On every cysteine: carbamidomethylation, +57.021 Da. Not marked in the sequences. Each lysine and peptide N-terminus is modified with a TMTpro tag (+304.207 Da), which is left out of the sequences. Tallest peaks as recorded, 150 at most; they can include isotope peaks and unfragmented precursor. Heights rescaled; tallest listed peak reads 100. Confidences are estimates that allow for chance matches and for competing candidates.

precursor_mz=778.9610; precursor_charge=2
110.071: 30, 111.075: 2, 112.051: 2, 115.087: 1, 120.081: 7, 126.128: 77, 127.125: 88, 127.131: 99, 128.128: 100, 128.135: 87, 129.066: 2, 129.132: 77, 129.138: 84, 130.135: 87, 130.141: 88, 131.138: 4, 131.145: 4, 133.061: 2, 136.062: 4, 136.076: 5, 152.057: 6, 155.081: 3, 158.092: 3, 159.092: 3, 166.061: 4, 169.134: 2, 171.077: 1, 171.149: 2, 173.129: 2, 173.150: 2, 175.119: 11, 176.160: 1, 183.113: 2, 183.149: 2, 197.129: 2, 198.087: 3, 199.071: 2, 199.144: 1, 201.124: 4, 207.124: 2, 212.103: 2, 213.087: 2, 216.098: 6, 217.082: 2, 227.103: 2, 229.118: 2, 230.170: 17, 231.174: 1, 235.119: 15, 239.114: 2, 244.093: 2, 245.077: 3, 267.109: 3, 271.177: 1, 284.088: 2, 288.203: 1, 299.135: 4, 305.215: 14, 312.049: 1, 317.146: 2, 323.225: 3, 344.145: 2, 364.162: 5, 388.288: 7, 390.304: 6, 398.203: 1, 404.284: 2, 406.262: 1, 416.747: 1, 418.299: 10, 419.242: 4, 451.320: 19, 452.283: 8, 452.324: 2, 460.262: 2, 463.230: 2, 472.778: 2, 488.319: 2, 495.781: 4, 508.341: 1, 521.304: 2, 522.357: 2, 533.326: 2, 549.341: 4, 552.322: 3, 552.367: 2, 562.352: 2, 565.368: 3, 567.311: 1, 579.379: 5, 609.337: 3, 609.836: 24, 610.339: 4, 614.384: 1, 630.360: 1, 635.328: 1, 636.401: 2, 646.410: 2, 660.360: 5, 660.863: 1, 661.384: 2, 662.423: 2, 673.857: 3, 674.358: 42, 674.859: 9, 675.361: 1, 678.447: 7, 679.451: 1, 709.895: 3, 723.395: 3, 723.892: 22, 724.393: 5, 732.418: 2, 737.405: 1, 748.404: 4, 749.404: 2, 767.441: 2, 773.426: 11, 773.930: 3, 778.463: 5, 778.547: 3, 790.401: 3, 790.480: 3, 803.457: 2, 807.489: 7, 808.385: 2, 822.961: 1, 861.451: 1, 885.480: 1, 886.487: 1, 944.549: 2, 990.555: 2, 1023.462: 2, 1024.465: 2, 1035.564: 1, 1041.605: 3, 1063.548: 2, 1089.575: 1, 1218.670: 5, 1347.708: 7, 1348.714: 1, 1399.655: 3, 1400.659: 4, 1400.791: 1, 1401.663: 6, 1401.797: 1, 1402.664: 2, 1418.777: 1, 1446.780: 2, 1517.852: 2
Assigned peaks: 126.128 = tag reporter; 127.125 = tag reporter; 127.131 = tag reporter; 128.128 = tag reporter; 128.135 = tag reporter; 129.132 = tag reporter; 129.138 = tag reporter; 130.135 = tag reporter; 130.141 = tag reporter; 131.138 = tag reporter; 131.145 = tag reporter; 305.215 = whole tag; 390.304 = a1; 418.299 = b1; 451.320 = y1; 452.324 = y1 isotope; 522.357 = y2; 549.341 = b2; 636.401 = y3; 662.423 = b3; 767.441 = y4; 790.480 = b4; 1035.564 = b6; 1089.575 = b7-NH3
Best hit: LMLQMNAK
Match probability: 90%
Next best: none found
Mods: only the fixed ones
Calculated monoisotopic mass: 1555.9075 Da
Mass error: -0.1 ppm
Intensity explained: 64%
Cleavages seen: 7 of 7
Measured neutral mass: 1555.907 Da
Order taken from the database: none
Another precursor seems to contribute: RIEESAIDEVVVTNTIPHEVQK/4 at m/z 779.44, with 579.379 = y2; 678.447 = y3; 807.489 = y4; 944.549 = y5; 990.555 = b6; 1041.605 = y6; 1218.670 = b8; 1347.708 = b9; 1446.780 = b10

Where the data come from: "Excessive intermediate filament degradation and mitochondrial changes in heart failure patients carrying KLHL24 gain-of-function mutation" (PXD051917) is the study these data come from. Biological source: Homo sapiens. Peptides were produced with trypsin as the protease. Which instrument and fragmentation? Orbitrap Exploris 480 and HCD.